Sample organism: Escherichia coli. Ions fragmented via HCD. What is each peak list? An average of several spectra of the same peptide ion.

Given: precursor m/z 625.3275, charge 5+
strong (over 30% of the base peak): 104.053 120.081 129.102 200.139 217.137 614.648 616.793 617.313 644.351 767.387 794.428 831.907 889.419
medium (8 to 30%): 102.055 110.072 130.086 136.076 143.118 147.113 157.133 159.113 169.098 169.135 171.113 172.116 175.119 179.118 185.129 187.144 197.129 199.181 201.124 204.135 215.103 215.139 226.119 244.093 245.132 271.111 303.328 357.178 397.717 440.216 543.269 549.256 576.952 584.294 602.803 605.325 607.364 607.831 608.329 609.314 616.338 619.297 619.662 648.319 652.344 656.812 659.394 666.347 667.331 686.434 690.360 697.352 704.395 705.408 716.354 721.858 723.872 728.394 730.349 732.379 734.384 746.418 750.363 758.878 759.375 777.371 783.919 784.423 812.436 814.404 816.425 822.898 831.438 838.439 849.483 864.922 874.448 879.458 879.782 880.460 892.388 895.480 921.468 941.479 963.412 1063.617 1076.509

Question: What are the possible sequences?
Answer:
* MLNKPVEELNIITC(+57.02)HLGNGGSVSAIRN(+0.98)GK, 99%

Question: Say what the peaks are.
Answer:
147.11	y1
204.14	y2
746.42	y7
609.31	y13²⁺
734.38	y15²⁺
814.40	y16²⁺
543.27	y16³⁺
864.92	y17²⁺
576.95	y17³⁺
921.47	y18²⁺
614.65	y18³⁺
652.34	y19³⁺
690.36	y20³⁺
879.46	y25³⁺
245.13	b2
812.44	b7
941.48	b8
129.10	y1-H2O
130.09	y1-NH3
794.43	b7-H2O
397.72	b7-H2O²⁺
217.14	a2
357.18	int(ELN)
102.06	E immonium
104.05	M immonium
110.07	H immonium
879.78	y25³⁺ 13C

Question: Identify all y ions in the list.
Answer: y1, y2, y7, y13, y15, y16, y17, y18, y19, y20 and y25.

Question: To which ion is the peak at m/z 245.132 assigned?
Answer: The ion b2 accounts for m/z 245.132: the first 2 residues (ML), charge 1+.

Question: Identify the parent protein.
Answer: Acetate kinase (ackA, P0A6A3), residues 196 to 224.